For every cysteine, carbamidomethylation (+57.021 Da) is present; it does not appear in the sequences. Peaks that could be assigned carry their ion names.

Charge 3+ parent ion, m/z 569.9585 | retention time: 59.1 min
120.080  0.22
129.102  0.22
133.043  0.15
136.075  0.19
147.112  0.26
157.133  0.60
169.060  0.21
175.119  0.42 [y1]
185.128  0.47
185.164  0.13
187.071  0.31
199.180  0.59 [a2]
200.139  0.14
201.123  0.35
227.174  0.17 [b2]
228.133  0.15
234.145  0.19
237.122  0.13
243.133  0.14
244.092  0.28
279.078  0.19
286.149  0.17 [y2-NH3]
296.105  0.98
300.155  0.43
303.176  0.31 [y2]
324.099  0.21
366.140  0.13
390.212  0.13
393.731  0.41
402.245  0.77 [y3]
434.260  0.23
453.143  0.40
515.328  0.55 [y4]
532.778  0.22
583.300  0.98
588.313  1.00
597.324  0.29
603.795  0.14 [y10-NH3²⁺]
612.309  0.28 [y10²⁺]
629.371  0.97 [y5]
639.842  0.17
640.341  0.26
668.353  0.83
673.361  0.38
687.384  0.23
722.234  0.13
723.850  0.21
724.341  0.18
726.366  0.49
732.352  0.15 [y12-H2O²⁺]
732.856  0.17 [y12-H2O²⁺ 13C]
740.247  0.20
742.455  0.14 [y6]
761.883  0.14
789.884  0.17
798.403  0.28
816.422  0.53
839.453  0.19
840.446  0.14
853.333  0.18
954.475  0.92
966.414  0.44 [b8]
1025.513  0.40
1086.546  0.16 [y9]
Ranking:
  LLEEHDNDLNLVQR (confident)
Formula: C72H118N22O26 | Calculated mass: 1706.8588 Da | Mass error: -3.0 ppm | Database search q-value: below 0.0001 | From protein: Quinidine resistance protein 2 (QDR2, P40474) | Residues: 381-394 | Observed mass: 1706.854 Da

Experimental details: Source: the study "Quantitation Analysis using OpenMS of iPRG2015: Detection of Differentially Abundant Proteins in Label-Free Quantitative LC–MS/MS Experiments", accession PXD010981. The sample was taken from Saccharomyces cerevisiae. The sample: strain: S288c (ATCC 204508); material: tryptic digest of whole cells with spiked-in protein digests; spike-in mixture: sample 1. Protease used: trypsin. These are HCD spectra acquired on Q Exactive.